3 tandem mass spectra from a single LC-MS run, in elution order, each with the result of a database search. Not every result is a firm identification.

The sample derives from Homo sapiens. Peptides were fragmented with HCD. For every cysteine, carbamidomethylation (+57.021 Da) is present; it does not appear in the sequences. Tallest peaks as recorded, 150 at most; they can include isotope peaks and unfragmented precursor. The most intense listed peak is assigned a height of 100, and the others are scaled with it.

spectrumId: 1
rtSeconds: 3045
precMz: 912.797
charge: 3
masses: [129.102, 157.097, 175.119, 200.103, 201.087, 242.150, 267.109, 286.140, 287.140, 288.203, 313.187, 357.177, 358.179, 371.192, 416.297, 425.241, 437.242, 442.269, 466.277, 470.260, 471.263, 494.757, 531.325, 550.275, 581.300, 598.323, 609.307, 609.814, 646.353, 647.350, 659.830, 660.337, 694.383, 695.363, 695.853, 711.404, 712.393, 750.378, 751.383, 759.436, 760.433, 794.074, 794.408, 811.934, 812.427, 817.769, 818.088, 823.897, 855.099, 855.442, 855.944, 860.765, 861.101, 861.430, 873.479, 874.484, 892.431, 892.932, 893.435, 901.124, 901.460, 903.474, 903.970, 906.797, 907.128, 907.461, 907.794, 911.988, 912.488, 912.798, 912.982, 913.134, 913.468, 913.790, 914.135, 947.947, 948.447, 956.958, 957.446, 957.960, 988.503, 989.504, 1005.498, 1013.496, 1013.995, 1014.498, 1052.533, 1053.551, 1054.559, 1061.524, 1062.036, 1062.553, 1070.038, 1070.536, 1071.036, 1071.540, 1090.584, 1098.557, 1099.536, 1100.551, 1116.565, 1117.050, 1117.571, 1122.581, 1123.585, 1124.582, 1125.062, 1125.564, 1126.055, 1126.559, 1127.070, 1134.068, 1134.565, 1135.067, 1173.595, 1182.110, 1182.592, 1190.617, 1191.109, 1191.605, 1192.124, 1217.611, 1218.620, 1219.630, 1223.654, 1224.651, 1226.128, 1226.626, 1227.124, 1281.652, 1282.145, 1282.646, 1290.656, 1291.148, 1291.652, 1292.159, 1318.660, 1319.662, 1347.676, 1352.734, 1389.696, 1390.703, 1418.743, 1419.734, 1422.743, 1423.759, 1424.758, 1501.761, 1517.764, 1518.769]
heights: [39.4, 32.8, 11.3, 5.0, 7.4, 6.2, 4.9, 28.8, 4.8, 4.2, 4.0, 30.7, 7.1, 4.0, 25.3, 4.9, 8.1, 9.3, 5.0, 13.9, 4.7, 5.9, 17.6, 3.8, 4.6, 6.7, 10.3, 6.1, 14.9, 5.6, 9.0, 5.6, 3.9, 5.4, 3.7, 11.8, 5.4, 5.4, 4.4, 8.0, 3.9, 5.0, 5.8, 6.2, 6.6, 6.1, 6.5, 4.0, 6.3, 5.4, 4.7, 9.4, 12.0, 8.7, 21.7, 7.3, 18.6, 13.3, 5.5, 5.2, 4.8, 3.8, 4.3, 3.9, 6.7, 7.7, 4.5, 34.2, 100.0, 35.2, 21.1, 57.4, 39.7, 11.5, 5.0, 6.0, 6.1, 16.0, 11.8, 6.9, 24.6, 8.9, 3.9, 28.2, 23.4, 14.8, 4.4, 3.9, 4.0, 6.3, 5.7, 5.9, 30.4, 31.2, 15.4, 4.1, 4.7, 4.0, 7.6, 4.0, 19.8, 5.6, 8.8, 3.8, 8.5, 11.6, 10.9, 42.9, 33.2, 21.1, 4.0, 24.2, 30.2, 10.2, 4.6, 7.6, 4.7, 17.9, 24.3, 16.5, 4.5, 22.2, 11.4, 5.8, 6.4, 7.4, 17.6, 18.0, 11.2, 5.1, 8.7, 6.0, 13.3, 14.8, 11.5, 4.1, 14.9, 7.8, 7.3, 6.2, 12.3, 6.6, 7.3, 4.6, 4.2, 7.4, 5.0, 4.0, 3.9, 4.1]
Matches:
#1 GVEALQLLEHEQATTQDNLDDKLR, probability 99%
Backbone bonds with an ion: 22 of 23 | Protein: GTPase-activating protein and VPS9 domain-containing protein 1 (GAPVD1, Q14C86) | Precursor neutral mass: 2735.369 Da | Residues whose order the peaks leave open: G1-V2
Fragment assignments:
a2 129.102
b2 157.097
y1 175.119
QA internal 200.103
EA internal 201.087
LQ internal 242.150
EH internal 267.109
b3 286.140
b3 isotope 287.140
y2 288.203
ALQ internal 313.187
b4 357.177
b4 isotope 358.179
y3 416.297
y7(2+) 437.242
a5 442.269
b5 470.260
b5 isotope 471.263
y8(2+) 494.757
y4 531.325
y9-NH3(2+) 550.275
b6 598.323
y10(2+) 609.307
y10(2+) isotope 609.814
y5 646.353
y11(2+) 659.830
y11(2+) isotope 660.337
b7-NH3 694.383
b7 711.404
y13-H2O(2+) 750.378
y6 759.436
y6 isotope 760.433
y14(2+) 823.897
y22(3+) 860.765
y22(3+) isotope 861.101
y22(3+) 2nd isotope 861.430
y7 873.479
y7 isotope 874.484
y15(2+) 892.431
y15(2+) isotope 892.932
y15(2+) 2nd isotope 893.435
precursor-H2O(3+) 906.797
precursor-H2O(3+) isotope 907.128
precursor-H2O(3+) 2nd isotope 907.461
precursor-H2O(3+) 3rd isotope 907.794
precursor(3+) 912.798
precursor(3+) isotope 913.134
precursor(3+) 2nd isotope 913.468
y16-H2O(2+) 947.947
y16-H2O(2+) isotope 948.447
y16(2+) 956.958
y8 988.503
y8 isotope 989.504
y17(2+) 1013.496
y17(2+) isotope 1013.995
y17(2+) 2nd isotope 1014.498
y18-NH3(2+) 1061.524
y18(2+) 1070.038
y18(2+) isotope 1070.536
y18(2+) 2nd isotope 1071.036
y18(2+) 3rd isotope 1071.540
b10 1090.584
y9-H2O 1098.557
y9-NH3 1099.536
y9 1116.565
y9 isotope 1117.571
y19-H2O(2+) 1125.062
y19-NH3(2+) 1125.564
y19(2+) 1134.068
y19(2+) isotope 1134.565
y19(2+) 2nd isotope 1135.067
y20(2+) 1190.617
y20(2+) isotope 1191.109
y20(2+) 2nd isotope 1191.605
y10 1217.611
y10 isotope 1218.620
y10 2nd isotope 1219.630
y21(2+) 1226.128
y21(2+) isotope 1226.626
y21(2+) 2nd isotope 1227.124
y22(2+) 1290.656
y22(2+) isotope 1291.148
y22(2+) 2nd isotope 1291.652
y22(2+) 3rd isotope 1292.159
y11 1318.660
y11 isotope 1319.662
y12 1389.696
y12 isotope 1390.703
b14-H2O 1501.761
y13 1517.764
y13 isotope 1518.769

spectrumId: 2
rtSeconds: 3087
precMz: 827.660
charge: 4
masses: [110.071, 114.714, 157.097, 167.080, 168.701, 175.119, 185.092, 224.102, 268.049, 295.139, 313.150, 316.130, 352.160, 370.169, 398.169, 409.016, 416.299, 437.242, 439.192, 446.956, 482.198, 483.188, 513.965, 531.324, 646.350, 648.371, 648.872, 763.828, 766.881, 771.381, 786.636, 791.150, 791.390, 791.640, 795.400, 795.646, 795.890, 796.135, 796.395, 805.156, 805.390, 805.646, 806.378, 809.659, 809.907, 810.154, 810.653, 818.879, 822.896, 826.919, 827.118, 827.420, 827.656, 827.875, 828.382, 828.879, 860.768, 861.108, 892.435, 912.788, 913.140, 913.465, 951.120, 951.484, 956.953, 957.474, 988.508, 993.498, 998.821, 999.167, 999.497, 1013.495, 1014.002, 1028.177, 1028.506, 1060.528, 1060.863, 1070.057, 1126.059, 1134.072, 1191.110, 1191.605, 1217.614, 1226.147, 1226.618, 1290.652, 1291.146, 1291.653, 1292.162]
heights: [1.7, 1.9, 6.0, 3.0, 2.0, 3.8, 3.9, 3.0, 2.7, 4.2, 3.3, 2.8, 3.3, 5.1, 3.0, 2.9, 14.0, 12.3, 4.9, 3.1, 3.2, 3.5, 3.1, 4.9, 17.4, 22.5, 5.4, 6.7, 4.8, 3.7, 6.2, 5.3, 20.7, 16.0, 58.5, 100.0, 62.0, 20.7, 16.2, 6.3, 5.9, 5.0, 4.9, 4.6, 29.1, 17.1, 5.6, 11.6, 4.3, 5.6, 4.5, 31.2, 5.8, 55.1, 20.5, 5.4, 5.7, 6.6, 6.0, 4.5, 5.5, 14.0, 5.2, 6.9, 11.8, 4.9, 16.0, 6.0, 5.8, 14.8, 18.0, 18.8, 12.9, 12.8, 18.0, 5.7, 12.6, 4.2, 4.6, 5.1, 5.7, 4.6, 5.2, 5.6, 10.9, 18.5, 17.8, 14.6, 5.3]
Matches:
#1 AGPSGSNGVEALQLLEHEQATTQDNLDDKLR selected as M+1, probability 55%
#2 AGPSGSN[+0.9840]GVEALQLLEHEQATTQDNLDDKLR, probability 35%
Protein: GTPase-activating protein and VPS9 domain-containing protein 1 (GAPVD1, Q14C86) | Precursor neutral mass: 3306.611 Da (M+1 peak)
Fragment assignments, taking the likeliest candidate:
H immonium 110.071
y1 175.119
b4-H2O 295.139
b4 313.150
b5-H2O 352.160
b5 370.169
y3 416.299
y7(2+) 437.242
b6-H2O 439.192
y4 531.324
y5 646.350
y29(4+) 795.400
y29(4+) isotope 795.646
y29(4+) 2nd isotope 795.890
y29(4+) 3rd isotope 796.135
precursor-H2O(4+) 822.896
y22(3+) 860.768
y22(3+) isotope 861.108
y15(2+) 892.435
y24(3+) 912.788
y16(2+) 956.953
y8 988.508
y27(3+) 998.821
y17(2+) 1013.495
y17(2+) isotope 1014.002
y19(2+) 1134.072
y10 1217.614
y21(2+) 1226.147
y22(2+) 1290.652
y22(2+) isotope 1291.146
y22(2+) 2nd isotope 1291.653
y22(2+) 3rd isotope 1292.162

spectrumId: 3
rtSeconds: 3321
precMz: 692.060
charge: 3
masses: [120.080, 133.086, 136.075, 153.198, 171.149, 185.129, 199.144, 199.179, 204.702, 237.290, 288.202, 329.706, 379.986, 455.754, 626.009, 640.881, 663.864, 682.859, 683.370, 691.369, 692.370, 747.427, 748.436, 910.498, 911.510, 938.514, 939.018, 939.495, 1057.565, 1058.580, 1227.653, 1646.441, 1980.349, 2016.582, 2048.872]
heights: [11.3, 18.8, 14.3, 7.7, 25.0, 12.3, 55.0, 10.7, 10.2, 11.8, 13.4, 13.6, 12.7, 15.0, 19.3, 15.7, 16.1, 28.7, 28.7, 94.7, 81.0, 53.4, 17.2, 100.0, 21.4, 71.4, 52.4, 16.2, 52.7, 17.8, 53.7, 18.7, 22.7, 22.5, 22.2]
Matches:
#1 VVIEGVLHGIFYPHLQPR, probability 90%
Backbone bonds with an ion: 6 of 17 | Protein: Sorting nexin-24 (SNX24, Q9Y343) | Precursor neutral mass: 2073.158 Da | Residues whose order the peaks leave open: I3-L7, G9-I10, P13-R18
Fragment assignments:
F immonium 120.080
Y immonium 136.075
a2 171.149
b2 199.144
y7(2+) 455.754
y16(3+) 626.009
y11(2+) 682.859
y6 747.427
y6 isotope 748.436
y7 910.498
y16(2+) 938.514
y16(2+) isotope 939.018
y8 1057.565
y10 1227.653